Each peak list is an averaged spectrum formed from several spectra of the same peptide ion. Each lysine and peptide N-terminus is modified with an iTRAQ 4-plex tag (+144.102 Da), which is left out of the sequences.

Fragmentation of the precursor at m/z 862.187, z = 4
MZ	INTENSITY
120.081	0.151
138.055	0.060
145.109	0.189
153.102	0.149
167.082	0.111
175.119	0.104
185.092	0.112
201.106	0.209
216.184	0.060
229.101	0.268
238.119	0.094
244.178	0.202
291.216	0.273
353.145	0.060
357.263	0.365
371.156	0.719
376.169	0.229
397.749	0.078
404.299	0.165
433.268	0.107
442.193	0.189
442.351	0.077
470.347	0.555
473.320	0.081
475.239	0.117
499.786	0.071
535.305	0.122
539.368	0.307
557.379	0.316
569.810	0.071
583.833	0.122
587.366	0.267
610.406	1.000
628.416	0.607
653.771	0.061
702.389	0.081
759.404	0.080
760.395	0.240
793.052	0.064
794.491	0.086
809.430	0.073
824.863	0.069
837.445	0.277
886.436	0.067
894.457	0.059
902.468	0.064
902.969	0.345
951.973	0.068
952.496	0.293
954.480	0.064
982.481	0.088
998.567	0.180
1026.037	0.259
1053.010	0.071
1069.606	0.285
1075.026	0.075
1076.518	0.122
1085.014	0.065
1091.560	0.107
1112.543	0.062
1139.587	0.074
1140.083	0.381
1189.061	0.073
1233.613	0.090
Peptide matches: {"VIISAPSADAPMFVMGVNHEKYDNS[Phospho]LK": "near certain, 99%"}
Mods: phosphorylation on S25
Elemental formula: C142[13C]9H242N36[15N]3O46PS2
Theoretical neutral mass: 3444.7188 Da
Matched intensity: 79%
From protein: Glyceraldehyde-3-phosphate dehydrogenase (Gapdh, P16858)
Residues: 117-143
Order taken from the database: P6-D9, P11-M12, F13-M15, G16-S25
Annotated peaks:
ion	m/z
imm. F	120.081
intact tag	145.109
internal PS-H2O	167.082
internal PS	185.092
internal PM-CO	201.106
a1+	216.184
internal PM	229.101
b1+	244.178
y1+	291.216
b2+	357.263
internal PSAD	371.156
internal PMF	376.169
y2+	404.299
internal PSADA	442.193
a3+	442.351
b3+	470.347
y3-H3PO4+	473.320
internal PMFV	475.239
b4-H2O+	539.368
b4+	557.379
y4-H3PO4+	587.366
b5-H2O+	610.406
b5+	628.416
y5-H3PO4+	702.389
y10-H3PO4++	759.404
y17+++	793.052
b7-H2O+	794.491
y12-H3PO4++	837.445
y12++	886.436
y13-H3PO4++	902.969
y14-H3PO4++	952.496
b9+	998.567
y15-H3PO4++	1026.037
b10+	1069.606
y15++	1075.026
y16-H3PO4++	1091.560
y17-H3PO4++	1140.083

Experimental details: This one is from Mus musculus. Fragment ions were generated by HCD.